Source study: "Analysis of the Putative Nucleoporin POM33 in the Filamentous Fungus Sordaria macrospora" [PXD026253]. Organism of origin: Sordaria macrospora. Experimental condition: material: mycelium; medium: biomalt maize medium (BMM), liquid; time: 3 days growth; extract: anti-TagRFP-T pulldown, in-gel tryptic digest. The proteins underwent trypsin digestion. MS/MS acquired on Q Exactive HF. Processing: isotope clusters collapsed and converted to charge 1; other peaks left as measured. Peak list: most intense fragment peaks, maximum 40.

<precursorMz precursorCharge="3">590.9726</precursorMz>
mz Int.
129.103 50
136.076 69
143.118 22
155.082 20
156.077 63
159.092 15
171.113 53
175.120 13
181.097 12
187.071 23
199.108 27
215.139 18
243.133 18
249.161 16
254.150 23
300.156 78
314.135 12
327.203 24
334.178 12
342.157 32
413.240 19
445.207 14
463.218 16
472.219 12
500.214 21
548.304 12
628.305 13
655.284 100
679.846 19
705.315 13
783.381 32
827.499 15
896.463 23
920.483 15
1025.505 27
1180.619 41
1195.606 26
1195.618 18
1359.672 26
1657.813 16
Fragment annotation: imm Y (136.076) | a2+ (143.118) | y1+ (156.077) | imm W (159.092) | b2+ (171.113) | internal GE (187.071) | internal EL-CO (215.139) | internal EL (243.133) | b3+ (300.156) | internal PSE (314.135) | internal LYG (334.178) | y2+ (342.157) | b4+ (413.240) | internal GELY (463.218) | internal PSEW (500.214) | y5+ (655.284) | y11++ (679.846) | y6+ (783.381) | y7+ (896.463) | y8+ (1025.505) | y10+ (1195.606) | y14+ (1657.813)
Sequence: LGELYGLELKPSEWH
Chance of being right: 0.99
Protein's organism: Sordaria macrospora